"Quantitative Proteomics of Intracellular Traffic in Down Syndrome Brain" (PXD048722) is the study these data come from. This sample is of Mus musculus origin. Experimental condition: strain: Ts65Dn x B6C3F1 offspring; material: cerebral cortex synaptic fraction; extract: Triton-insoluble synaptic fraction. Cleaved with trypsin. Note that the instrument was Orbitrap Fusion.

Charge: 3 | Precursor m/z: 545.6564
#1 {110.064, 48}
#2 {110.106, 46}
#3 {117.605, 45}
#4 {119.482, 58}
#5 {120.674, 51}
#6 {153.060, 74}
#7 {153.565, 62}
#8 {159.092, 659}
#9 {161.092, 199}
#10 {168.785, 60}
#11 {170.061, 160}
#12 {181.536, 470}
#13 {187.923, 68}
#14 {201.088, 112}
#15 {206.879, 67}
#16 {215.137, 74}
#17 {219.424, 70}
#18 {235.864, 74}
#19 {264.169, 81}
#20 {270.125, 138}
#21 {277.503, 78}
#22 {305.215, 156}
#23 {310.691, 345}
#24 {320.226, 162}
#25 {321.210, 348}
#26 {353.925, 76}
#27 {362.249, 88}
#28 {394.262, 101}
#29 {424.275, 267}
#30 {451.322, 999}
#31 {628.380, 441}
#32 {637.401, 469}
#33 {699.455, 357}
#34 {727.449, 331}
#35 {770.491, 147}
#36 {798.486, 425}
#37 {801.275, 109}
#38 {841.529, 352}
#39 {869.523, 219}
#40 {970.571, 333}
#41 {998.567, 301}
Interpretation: IRVTTGVAAEWK[TMTpro] (prob. 99%)
Molecular formula: C68[13C]7H124N18[15N]2O20
Monoisotopic mass: 1633.9476 Da
Mass error: -0.2 ppm
Bonds covered: 6 of 11
Protein: NADH-ubiquinone oxidoreductase 75 kDa subunit, mitochondrial (Ndufs1, Q91VD9)
Position in protein: 500-511
Precursor neutral mass: 1633.947 Da
Fragment annotation:
451.322 y1
159.092 imm W
637.401 y2
628.380 b6
798.486 b8
699.455 a7
841.529 a9
310.691 y2-NH3 2+
970.571 a10
727.449 b7
998.567 b10
869.523 b9
305.215 whole tag
770.491 a8
201.088 int(AE)